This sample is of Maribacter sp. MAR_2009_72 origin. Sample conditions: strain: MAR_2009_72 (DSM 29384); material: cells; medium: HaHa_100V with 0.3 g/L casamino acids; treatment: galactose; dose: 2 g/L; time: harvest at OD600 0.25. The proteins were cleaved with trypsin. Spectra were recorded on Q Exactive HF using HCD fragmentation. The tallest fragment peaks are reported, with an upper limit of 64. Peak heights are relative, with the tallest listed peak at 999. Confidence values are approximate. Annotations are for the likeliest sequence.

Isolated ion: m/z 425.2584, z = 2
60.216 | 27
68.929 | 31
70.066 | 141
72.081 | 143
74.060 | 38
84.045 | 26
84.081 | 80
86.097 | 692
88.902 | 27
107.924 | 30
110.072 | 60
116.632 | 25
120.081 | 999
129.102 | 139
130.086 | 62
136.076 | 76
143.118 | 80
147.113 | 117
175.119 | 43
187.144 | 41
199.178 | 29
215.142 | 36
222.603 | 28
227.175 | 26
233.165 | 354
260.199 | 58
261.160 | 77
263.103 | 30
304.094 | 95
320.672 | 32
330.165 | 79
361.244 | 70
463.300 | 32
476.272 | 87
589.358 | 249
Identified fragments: y1 +K 147.113; y2 +L 260.199; y3 +T 361.244; y4 +D 476.272; y5 +I 589.358; b2 +FL 261.160; y1-H2O 129.102; y1-NH3 130.086; a2 233.165; internal-LI 227.175; internal-IDT 330.165; imm. T 74.060; imm. K-NH3 84.081; imm. L/I 86.097; imm. F 120.081
Possible sequences: {"FLIDTLK": 0.98}
Modified residues: none
Theoretical neutral mass: 848.5008 Da
Explained intensity: 75%
Bond coverage: 5 of 6
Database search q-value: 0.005
Precursor neutral mass: 848.502 Da
Residues the ladder does not order: F1-L2